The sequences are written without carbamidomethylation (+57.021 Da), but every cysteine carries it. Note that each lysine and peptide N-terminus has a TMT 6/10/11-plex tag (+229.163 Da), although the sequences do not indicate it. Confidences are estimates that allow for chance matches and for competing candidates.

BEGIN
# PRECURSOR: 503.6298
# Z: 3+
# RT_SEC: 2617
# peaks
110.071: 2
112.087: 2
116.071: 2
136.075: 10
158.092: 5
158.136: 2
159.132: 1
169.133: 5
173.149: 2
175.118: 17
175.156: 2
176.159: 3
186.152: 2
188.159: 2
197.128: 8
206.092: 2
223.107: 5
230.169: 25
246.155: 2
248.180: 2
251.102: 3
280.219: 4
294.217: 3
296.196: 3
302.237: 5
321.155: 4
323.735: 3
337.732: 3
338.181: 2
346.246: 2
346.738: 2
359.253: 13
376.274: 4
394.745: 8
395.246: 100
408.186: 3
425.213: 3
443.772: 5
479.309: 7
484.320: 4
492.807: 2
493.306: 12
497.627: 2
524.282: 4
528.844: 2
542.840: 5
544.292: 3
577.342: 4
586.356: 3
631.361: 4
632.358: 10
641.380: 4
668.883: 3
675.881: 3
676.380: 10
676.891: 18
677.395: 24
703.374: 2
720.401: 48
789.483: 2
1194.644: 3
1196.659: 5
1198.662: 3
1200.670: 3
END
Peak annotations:
175.118  y1
338.181  y2
425.213  y3
524.282  y4
720.401  y6
294.217  b1 2+
337.732  b2 2+
789.483  b3
395.246  b3 2+
443.772  b4 2+
493.306  b5 2+
542.840  b6 2+
586.356  b7 2+
158.092  y1-NH3
321.155  y2-NH3
408.186  y3-NH3
703.374  y6-NH3
497.627  precursor-H2O 3+
169.133  PV-CO internal
197.128  PV internal
223.107  SY-CO internal
251.102  SY internal
296.196  PVV internal
112.087  immonium R-NH3
136.075  immonium Y
230.169  cleaved tag
Call: KSDPVVSYR
Confidence in the match: 0.99
Could also be: nothing close
Mods: only the fixed ones | Molecular formula: C62[13C]8H115N15[15N]2O19 | Intensity explained: 62% | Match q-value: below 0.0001 | Organism: Mus musculus | Precursor neutral mass: 1507.868 Da

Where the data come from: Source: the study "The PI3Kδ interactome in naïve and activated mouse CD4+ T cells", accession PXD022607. The sample was sourced from Mus musculus. Sample details: material: CD4+ T cell blasts; extract: streptavidin affinity purification; mixed: p110δ-AviTag vs control pull-down, unstimulated vs TCR-stimulated. Protein cleavage by trypsin. Fragmentation: HCD; instrument: Q Exactive Plus.